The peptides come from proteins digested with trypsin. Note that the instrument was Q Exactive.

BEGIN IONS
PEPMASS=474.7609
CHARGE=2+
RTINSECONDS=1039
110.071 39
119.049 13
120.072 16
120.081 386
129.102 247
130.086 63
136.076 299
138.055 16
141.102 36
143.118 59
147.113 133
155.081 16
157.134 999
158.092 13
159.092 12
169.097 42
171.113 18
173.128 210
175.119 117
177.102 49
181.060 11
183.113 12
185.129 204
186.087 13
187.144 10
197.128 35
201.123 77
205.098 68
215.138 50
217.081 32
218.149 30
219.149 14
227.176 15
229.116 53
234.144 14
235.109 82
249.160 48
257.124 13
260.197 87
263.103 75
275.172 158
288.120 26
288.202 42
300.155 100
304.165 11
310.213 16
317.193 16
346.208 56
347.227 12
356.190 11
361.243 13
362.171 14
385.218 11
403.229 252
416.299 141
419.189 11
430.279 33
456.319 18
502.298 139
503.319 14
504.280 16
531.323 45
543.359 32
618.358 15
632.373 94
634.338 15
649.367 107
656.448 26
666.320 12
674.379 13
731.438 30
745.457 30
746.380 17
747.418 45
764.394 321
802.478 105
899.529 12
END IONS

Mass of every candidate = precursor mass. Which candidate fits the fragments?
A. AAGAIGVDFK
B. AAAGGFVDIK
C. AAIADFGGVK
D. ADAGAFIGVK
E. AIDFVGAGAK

E, which is AIDFVGAGAK.

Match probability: 99%
Ion assignments:
  147.113 y1
  218.149 y2
  275.172 y3
  346.208 y4
  403.229 y5
  502.298 y6
  649.367 y7
  764.394 y8
  185.129 b2
  300.155 b3
  129.102 y1-H2O
  130.086 y1-NH3
  201.123 y2-NH3
  746.380 y8-H2O
  157.134 a2
  186.087 int(GAG)
  229.116 int(ID)
  235.109 int(DF-CO)
  257.124 int(GAGA)
  263.103 int(DF)
  304.165 int(FVG)
  362.171 int(DFV)
  419.189 int(DFVG)
  120.081 Imm-F